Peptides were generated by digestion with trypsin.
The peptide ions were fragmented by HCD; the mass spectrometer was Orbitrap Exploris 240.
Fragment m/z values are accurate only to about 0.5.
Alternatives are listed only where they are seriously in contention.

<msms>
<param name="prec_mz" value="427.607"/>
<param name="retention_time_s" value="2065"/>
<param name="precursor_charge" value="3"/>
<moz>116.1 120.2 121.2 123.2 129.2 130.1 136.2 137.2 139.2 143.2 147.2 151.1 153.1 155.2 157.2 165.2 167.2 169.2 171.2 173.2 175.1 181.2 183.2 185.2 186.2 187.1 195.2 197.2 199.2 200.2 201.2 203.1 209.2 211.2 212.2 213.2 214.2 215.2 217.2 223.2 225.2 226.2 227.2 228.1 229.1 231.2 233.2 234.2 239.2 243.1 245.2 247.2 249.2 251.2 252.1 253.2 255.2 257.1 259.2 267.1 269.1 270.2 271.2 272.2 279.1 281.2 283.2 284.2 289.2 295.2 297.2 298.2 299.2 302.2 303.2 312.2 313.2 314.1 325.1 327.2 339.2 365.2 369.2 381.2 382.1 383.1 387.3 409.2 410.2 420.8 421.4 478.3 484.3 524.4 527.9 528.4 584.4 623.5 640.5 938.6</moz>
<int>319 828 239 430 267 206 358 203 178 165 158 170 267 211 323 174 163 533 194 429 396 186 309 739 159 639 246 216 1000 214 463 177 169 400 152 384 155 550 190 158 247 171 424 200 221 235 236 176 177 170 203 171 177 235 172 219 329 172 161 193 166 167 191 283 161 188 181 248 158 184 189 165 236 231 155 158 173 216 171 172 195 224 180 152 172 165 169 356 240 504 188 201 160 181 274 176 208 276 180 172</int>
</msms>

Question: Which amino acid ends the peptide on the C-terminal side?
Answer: R, that is, arginine.

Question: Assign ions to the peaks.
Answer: 199.2 is a2+ | 420.8 is y7++ | 227.2 is b2+ | 175.1 is y1+ | 157.2 is y1-H2O+ | 272.2 is y2+ | 527.9 is y9++ | 584.4 is y10++ | 478.3 is y8++ | 640.5 is y5+ | 528.4 is b5+

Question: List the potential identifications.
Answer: {"ILVDSIVLRPR": 0.99}

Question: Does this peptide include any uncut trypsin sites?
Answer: No.

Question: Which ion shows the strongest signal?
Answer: m/z 199.2 is due to a2+, that is, the first 2 residues (IL), charge 1+, minus CO.

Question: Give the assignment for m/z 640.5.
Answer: mz=640.5; ion=y5+; description=the last 5 residues (VLRPR), charge 1+